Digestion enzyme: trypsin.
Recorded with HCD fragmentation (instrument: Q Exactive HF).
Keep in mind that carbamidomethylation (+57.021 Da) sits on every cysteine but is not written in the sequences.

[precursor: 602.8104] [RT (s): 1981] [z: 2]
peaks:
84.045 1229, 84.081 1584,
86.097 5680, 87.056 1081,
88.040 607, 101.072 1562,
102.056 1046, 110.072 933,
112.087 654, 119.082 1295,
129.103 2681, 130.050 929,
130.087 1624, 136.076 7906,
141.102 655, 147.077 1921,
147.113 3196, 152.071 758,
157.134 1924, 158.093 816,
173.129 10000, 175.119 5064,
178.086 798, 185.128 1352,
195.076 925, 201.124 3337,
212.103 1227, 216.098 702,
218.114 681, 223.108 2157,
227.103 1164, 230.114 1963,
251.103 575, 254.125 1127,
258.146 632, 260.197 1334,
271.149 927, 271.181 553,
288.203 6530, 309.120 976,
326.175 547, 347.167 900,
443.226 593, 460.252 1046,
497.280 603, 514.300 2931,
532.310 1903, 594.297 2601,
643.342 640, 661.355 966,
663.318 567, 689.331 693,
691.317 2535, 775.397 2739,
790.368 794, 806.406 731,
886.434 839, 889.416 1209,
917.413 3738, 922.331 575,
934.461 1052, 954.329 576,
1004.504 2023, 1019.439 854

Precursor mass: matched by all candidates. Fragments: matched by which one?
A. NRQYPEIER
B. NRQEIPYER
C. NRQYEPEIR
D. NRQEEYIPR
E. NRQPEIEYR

NRQYEPEIR, option C.

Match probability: 0.99
Marked peaks: 175.119 -> y1, 288.203 -> y2, 514.300 -> y4, 643.342 -> y5, 806.406 -> y6, 934.461 -> y7, 271.149 -> b2, 691.317 -> b5, 917.413 -> b7, 158.093 -> y1-NH3, 254.125 -> b2-NH3, 87.056 -> a1, 663.318 -> a5, 889.416 -> a7, 594.297 -> precursor-NH3++, 84.045 -> imm(E-H2O), 86.097 -> imm(L/I), 101.072 -> imm(Q), 102.056 -> imm(E), 112.087 -> imm(R-NH3), 136.076 -> imm(Y)
Probable co-eluting peptide: LANDTNDIGDR [z=2] - 185.128 -> b2, 347.167 -> y3, 460.252 -> y4, 790.368 -> y7, 1019.439 -> y9